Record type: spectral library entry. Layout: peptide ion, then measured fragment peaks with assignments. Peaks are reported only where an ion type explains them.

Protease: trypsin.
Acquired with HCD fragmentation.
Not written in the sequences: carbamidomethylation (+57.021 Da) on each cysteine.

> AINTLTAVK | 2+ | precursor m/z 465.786
{746.438, 66} (y7);
{728.427, 10} (y7-H2O);
{632.397, 16} (y6);
{531.350, 12} (y5);
{430.228, 6} (internal NTLT);
{418.266, 19} (y4);
{329.181, 6} (internal INT);
{317.217, 9} (y3);
{311.172, 6} (internal INT-H2O);
{299.171, 3} (b3);
{246.181, 11} (y2);
{228.135, 4} (internal IN);
{216.097, 12} (internal NT);
{215.138, 12} (internal TL);
{198.087, 2} (internal NT-H2O);
{197.128, 10} (internal TL-H2O);
{185.128, 20} (b2);
{173.092, 2} (internal TA);
{157.133, 100} (a2);
{147.113, 14} (y1)
Confidence in the match: 99%

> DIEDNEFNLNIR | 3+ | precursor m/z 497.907
{1019.522, 4} (y8);
{776.441, 29} (y6);
{759.406, 5} (y6-NH3);
{716.274, 17} (b6);
{629.374, 78} (y5);
{612.347, 25} (y5-NH3);
{587.236, 5} (b5);
{515.332, 40} (y4);
{473.185, 4} (b4);
{402.246, 28} (y3);
{385.219, 3} (y3-NH3);
{359.119, 13} (internal EDN);
{358.162, 4} (b3);
{341.109, 7} (internal EDN-H2O);
{288.203, 14} (y2);
{245.077, 4} (internal ED);
{244.093, 7} (internal NE);
{230.077, 3} (internal DN);
{229.118, 19} (b2);
{228.134, 6} (internal NL);
{227.066, 6} (internal ED-H2O);
{226.081, 4} (internal NE-H2O);
{201.123, 100} (a2);
{200.139, 3} (internal NL-CO);
{175.119, 18} (y1)
Confidence in the match: 99%

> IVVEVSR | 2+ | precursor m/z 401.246
{688.398, 22} (y6);
{589.330, 100} (y5);
{572.309, 3} (y5-NH3);
{571.319, 3} (y5-H2O);
{490.261, 25} (y4);
{472.251, 3} (y4-H2O);
{361.219, 18} (y3);
{344.192, 4} (y3-NH3);
{343.207, 1} (y3-H2O);
{328.187, 3} (internal VVE);
{262.151, 3} (y2);
{245.124, 6} (y2-NH3);
{229.118, 9} (internal VE);
{213.160, 17} (b2);
{201.123, 7} (internal VE-CO);
{199.144, 2} (internal VV);
{187.108, 6} (internal VS);
{185.165, 48} (a2);
{175.119, 9} (y1);
{171.149, 3} (internal VV-CO);
{158.092, 3} (y1-NH3)
Confidence in the match: 99%

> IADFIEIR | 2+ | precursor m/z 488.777
{863.461, 83} (y7);
{792.423, 100} (y6);
{775.405, 4} (y6-NH3);
{677.397, 58} (y5);
{530.329, 27} (y4);
{447.225, 4} (b4);
{419.230, 2} (a4);
{417.245, 18} (y3);
{390.199, 3} (internal FIE);
{376.185, 2} (internal DFI);
{334.140, 5} (internal ADF);
{300.155, 14} (b3);
{288.203, 35} (y2);
{271.177, 4} (y2-NH3);
{263.102, 7} (internal DF);
{261.160, 3} (internal FI);
{243.133, 8} (internal IE);
{235.107, 7} (internal DF-CO);
{233.164, 14} (internal FI-CO);
{215.139, 4} (internal IE-CO);
{185.129, 25} (b2);
{175.119, 28} (y1);
{158.092, 4} (y1-NH3);
{157.134, 48} (a2)
Confidence in the match: 99%

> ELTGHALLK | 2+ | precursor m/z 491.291
{817.454, 4} (b8-H2O);
{739.446, 58} (y7);
{704.372, 33} (b7-H2O);
{638.398, 28} (y6);
{609.302, 8} (b6);
{591.288, 37} (b6-H2O);
{581.378, 14} (y5);
{520.249, 23} (b5-H2O);
{482.286, 25} (parent-H2O^2+);
{444.317, 25} (y4);
{426.767, 6} (y8^2+);
{379.210, 10} (internal GHAL);
{373.282, 10} (y3);
{370.226, 18} (y7^2+);
{367.173, 19} (internal TGHA);
{361.224, 3} (y7-H2O^2+);
{326.172, 9} (b3-H2O);
{322.187, 4} (internal HAL);
{319.703, 11} (y6^2+);
{296.136, 10} (internal TGH);
{291.192, 9} (y5^2+);
{266.125, 12} (internal GHA);
{260.197, 21} (y2);
{243.134, 14} (b2);
{225.124, 11} (b2-H2O);
{215.139, 100} (a2);
{209.103, 7} (internal HA);
{195.087, 4} (internal GH);
{147.113, 45} (y1)
Confidence in the match: 99%